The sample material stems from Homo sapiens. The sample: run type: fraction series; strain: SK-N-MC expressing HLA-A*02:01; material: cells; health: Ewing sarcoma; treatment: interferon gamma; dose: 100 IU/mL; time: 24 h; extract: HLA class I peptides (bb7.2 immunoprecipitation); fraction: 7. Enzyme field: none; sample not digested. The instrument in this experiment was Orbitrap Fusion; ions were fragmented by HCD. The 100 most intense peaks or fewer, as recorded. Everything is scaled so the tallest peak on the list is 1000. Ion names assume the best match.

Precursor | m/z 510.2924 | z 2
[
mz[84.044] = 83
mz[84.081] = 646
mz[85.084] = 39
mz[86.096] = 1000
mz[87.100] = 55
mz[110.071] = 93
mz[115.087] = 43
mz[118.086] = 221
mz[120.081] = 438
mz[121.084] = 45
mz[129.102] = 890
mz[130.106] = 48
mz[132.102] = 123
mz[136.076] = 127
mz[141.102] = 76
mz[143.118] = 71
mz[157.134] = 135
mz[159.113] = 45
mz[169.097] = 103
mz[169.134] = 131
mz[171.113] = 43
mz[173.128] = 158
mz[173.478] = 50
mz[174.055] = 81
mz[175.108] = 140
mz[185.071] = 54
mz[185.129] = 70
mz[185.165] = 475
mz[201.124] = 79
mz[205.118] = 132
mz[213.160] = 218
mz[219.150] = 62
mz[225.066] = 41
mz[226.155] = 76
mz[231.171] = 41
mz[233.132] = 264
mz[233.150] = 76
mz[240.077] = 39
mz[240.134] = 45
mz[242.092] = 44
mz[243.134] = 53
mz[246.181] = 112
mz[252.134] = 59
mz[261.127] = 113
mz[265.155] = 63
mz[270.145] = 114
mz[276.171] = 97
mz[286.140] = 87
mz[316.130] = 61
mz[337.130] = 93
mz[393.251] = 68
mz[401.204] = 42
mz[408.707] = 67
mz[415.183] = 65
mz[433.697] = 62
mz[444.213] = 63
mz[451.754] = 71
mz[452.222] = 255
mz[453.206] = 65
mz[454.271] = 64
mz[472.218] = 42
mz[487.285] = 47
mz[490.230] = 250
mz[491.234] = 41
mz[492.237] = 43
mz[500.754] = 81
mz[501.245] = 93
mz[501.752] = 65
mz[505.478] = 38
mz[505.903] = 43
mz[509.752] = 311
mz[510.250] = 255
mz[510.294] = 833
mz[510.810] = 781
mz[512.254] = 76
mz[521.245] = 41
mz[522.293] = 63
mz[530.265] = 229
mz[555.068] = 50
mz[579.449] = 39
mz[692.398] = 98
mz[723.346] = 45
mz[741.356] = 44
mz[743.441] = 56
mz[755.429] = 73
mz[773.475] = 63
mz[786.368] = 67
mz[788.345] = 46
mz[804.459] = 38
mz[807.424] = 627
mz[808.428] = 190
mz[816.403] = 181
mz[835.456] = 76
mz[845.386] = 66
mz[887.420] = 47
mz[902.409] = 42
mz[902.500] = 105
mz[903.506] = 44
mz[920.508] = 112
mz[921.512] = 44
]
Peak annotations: 118.09 (y1 +V); 246.18 (y2 +K); 393.25 (y3 +F); 522.29 (y4 +E); 692.40 (y6 +GL); 807.42 (y7 +D); 920.51 (y8 +L); 213.16 (b2 +VL); 902.50 (b8); 451.75 (b8^2); 185.17 (a2); 510.29 (p^2); 286.14 (int(LDG)); 415.18 (int(DGLE)); 84.04 (imm(E-H2O)); 84.08 (imm(K-NH3)); 86.10 (imm(L/I)); 120.08 (imm(F)); 85.08 (imm(K-NH3)+i); 87.10 (imm(L/I)+i); 121.08 (imm(F)+i); 808.43 (y7+i); 903.51 (b8+i); 921.51 (y8+i)
Hits: {"VLDGLEFKV": 0.99}
Modifications: none
Error: +0.3 ppm
Protein: Structural maintenance of chromosomes protein 2 (SMC2, O95347)
Position in protein: 1064-1072
Protein's organism: Homo sapiens
Measured neutral mass: 1018.570 Da
Residues the ladder does not order: G4-L5